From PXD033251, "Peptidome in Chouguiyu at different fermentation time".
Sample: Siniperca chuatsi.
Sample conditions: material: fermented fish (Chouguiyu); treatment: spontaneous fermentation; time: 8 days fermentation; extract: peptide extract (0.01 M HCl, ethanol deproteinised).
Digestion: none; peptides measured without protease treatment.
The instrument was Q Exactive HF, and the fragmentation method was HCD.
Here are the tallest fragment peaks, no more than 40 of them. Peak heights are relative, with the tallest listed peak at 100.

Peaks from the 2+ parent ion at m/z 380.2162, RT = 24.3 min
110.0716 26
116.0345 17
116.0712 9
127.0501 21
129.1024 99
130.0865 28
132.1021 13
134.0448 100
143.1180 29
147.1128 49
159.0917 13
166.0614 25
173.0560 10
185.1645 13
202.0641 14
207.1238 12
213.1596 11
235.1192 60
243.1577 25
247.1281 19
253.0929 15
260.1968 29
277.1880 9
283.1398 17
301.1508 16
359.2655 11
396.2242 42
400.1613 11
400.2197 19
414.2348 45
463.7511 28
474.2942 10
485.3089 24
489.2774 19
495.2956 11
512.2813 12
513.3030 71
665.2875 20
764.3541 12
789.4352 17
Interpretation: GDKLVID
Probability correct: 90%
Runners-up: SVGGVLDI, probability 5%
Different peptides fit this precursor.
Elemental formula: C33H58N8O12; Order not shown by the fragments: G1-D2
Marked peaks, taking the likeliest candidate: [(116.0345, "y(1)-H2O"), (134.0448, "y(1)"), (173.0560, "b(2)"), (247.1281, "y(2)"), (283.1398, "b(3)-H2O"), (301.1508, "b(3)"), (396.2242, "b(4)-H2O"), (414.2348, "b(4)"), (485.3089, "a(5)"), (495.2956, "b(5)-H2O"), (513.3030, "b(5)")]